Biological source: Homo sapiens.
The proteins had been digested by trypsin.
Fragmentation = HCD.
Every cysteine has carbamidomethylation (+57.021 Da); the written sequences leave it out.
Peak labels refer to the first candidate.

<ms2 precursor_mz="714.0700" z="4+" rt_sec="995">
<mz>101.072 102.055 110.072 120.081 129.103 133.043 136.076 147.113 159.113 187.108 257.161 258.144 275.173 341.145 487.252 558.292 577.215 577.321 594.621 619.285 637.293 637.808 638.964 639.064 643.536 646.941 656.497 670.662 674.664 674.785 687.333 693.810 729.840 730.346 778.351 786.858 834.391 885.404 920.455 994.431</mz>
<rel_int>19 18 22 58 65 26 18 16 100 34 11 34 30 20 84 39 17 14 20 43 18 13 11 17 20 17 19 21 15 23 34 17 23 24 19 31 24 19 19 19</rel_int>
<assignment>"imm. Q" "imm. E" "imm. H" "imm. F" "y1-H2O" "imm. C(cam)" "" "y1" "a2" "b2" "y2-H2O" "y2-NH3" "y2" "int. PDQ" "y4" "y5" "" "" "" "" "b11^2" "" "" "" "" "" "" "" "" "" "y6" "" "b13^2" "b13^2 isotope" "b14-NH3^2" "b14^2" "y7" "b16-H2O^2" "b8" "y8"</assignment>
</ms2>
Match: SVEDVRPHHTDANNQSACFEAPDQK selected as M+1 (50%) / SVEDVRPHHTDANNQ[Deamidated]SACFEAPDQK (30%) / SVEDVRPHHTDANN[Deamidated]QSACFEAPDQK (10%)
From protein: Protein PRRC2C (PRRC2C, Q9Y520)